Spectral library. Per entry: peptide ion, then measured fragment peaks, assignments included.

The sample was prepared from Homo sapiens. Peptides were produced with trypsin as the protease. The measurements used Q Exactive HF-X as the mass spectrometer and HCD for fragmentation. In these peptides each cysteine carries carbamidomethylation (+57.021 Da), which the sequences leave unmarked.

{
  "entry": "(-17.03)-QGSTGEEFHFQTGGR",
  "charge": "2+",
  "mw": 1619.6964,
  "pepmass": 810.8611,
  "peaks": [[110.072, 23, "imm H"], [175.120, 17, "y(1)"], [187.073, 12, "int. GE"], [232.143, 8, "y(2)"], [257.139, 12, "int. FH-CO"], [285.136, 11, "int. FH"], [289.165, 28, "y(3)"], [301.311, 30], [311.139, 8], [316.115, 15, "int. GEE"], [321.121, 9], [339.133, 29, "b(4)-H2O"], [357.144, 12, "b(4)"], [390.211, 47, "y(4)"], [396.156, 41, "b(5)-H2O"], [401.703, 33, "y(7)^2"], [414.166, 19, "b(5)"], [475.238, 19, "y(8)^2"], [475.746, 8, "y(8)^2 isotope"], [515.217, 8, "a(6)"], [518.271, 52, "y(5)"], [525.201, 10, "b(6)-H2O"], [543.211, 28, "b(6)"], [604.287, 8, "y(10)^2"], [632.796, 25, "y(11)^2"], [665.341, 94, "y(6)"], [672.251, 18, "b(7)"], [683.319, 10, "y(12)^2"], [792.857, 9], [801.847, 34, "precursor-H2O^2"], [802.394, 100, "y(7)"], [802.863, 13], [928.382, 14, "a(9)"], [949.475, 35, "y(8)"], [956.386, 23, "b(9)"], [1078.513, 26, "y(9)"], [1102.979, 10], [1231.505, 10, "b(11)"], [1264.582, 12, "y(11)"], [1628.014, 9]]
}
How sure: 0.99